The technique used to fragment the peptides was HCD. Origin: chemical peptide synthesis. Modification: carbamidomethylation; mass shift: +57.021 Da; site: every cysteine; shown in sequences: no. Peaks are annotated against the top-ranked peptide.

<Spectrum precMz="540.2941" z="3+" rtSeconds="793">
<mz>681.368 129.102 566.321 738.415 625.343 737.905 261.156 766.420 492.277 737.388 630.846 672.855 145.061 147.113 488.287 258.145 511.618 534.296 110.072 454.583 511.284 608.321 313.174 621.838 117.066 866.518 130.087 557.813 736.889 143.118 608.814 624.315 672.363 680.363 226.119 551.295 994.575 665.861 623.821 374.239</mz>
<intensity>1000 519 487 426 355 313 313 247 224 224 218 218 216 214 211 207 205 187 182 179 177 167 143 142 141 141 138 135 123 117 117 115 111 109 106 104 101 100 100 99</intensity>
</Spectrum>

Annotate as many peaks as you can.
147.113 [y1] | 261.156 [y2] | 374.239 [y3] | 488.287 [y4] | 625.343 [y5] | 313.174 [y5++] | 738.415 [y6] | 866.518 [y7] | 994.575 [y8] | 566.321 [y9++] | 630.846 [y10++] | 681.368 [y11++] | 454.583 [y11+++] | 737.905 [y12++] | 492.277 [y12+++] | 766.420 [y13++] | 511.284 [y13+++] | 145.061 [b2] | 258.145 [b3] | 736.889 [b13++] | 129.102 [y1-H2O] | 130.087 [y1-NH3] | 608.321 [y5-NH3] | 557.813 [y9-NH3++] | 621.838 [y10-H2O++] | 672.363 [y11-H2O++] | 672.855 [y11-NH3++] | 117.066 [a2] | 534.296 [parent-H2O+++] | 110.072 [H immonium] | 511.618 [y13+++ 13C]

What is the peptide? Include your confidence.
SGLTEHQKIHNINK (99%)